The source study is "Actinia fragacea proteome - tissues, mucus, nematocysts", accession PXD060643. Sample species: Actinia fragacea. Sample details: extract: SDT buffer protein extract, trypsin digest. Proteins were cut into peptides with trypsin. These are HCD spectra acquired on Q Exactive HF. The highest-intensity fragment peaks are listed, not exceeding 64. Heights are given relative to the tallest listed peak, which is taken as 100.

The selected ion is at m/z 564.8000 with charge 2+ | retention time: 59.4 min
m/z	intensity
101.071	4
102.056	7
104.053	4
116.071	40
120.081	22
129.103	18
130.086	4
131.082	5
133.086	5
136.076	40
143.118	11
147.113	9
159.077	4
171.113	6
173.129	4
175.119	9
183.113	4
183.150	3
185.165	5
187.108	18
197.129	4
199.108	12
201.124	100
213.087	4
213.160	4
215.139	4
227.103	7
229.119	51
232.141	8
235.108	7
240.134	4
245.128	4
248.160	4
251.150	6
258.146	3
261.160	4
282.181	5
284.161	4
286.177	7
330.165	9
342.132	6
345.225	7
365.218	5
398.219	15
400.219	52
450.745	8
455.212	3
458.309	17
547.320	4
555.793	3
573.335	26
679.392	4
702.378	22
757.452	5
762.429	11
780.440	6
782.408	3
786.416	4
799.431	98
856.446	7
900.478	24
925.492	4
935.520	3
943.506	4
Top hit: DITPEDLLGR
Reliability: firm
Not ruled out: nothing close
Mass error: +2.8 ppm
Intensity explained: 61%
Bond coverage: 8 of 9
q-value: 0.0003
Protein: 60S acidic ribosomal protein P0 (LOC116299765, A0A6P8IEL0)
Location: 205-214
Stretches of unproven order: D1-I2
Ions assigned: 102.06 (imm. E); 143.12 (LG-CO internal); 171.11 (LG internal); 175.12 (y1+); 197.13 (IT-H2O internal); 199.11 (TP internal); 201.12 (a2+); 215.14 (IT internal); 227.10 (PE internal); 229.12 (b2+); 232.14 (y2+); 330.17 (b3+); 342.13 (PED internal); 345.23 (y3+); 400.22 (y7++); 450.75 (y8++); 455.21 (PEDL internal); 458.31 (y4+); 555.79 (precursor-H2O++); 573.34 (y5+); 702.38 (y6+); 782.41 (y7-NH3+); 799.43 (y7+); 900.48 (y8+)